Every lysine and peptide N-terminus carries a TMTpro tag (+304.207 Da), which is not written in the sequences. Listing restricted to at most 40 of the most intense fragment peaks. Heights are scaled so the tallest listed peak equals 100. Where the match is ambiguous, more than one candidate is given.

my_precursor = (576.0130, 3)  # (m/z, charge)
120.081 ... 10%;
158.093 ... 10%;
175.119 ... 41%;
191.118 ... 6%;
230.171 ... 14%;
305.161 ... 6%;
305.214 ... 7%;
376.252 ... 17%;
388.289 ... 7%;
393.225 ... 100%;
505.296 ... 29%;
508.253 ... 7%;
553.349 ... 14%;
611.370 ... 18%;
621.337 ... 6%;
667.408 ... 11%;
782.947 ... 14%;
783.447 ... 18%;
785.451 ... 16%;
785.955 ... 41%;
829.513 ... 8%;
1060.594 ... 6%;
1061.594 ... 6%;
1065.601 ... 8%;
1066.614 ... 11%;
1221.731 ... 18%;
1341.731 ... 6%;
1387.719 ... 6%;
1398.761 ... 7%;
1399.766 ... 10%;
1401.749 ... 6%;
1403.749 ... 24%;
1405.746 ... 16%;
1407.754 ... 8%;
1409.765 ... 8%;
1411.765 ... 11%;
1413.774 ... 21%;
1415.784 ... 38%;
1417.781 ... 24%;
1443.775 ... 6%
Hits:
* AEPAKIDAFR - secure
Share of listed intensity explained: 48%; Cleavages seen: 6 of 9; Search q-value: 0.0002; From protein: Phosphoglycerate kinase 1 (Pgk1, P09411); Taxon: Mus musculus; Order not shown by the fragments: P3-K5, A8-F9
Peaks accounted for: y1 +R at 175.119, y3 +AF at 393.225, y4 +D at 508.253, y5 +I at 621.337, y8 +PAK at 1221.731, y8^2 at 611.370, b1 +A at 376.252, b2 +E at 505.296, b5^2 +PAK at 553.349, b7^2 +ID at 667.408, y1-NH3 at 158.093, y2-NH3 at 305.161, int. PAKID at 829.513, Imm-F at 120.081, tag ion at 305.214

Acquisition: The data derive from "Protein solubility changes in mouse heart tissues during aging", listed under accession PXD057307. The sample was prepared from Mus musculus. Recorded for this sample: material: heart tissue; fraction: 40. Protein digestion was performed with trypsin. MS instrument: Q Exactive HF | fragmentation: HCD.